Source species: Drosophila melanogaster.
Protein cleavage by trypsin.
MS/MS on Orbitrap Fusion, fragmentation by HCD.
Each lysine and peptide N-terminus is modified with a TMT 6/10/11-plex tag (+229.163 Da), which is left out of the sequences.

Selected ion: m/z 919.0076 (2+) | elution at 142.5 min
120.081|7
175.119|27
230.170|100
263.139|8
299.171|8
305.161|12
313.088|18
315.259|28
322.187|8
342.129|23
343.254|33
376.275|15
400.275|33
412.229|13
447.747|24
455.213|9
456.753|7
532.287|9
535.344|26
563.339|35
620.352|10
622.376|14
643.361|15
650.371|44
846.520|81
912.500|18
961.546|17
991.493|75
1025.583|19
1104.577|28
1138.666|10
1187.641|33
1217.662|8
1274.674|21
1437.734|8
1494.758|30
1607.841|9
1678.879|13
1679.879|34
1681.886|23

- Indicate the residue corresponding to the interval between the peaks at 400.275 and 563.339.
  The two peaks differ by 163.064; this matches tyrosine (Y), residue mass 163.063.

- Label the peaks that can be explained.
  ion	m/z
F immonium	120.081
y_1	175.119
whole tag	230.170
internal-IAN	299.171
y_2-NH3	305.161
a_1	315.259
y_2	322.187
internal-PED	342.129
b_1	343.254
b_2	400.275
internal-PEDI	455.213
y_4-NH3	532.287
a_3	535.344
b_3	563.339
y_5	620.352
a_4	622.376
b_4	650.371
y_7	846.520
y_8	961.546
b_7	991.493
b_8	1104.577
y_10	1187.641
b_9	1217.662
y_11	1274.674
y_12	1437.734
y_13	1494.758

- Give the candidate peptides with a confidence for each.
  LGYSPEDIIANIFR (confidence 99%)

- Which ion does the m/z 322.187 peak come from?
  Assignment for m/z 322.187: y_2, i.e. the last 2 residues (FR), charge 1+.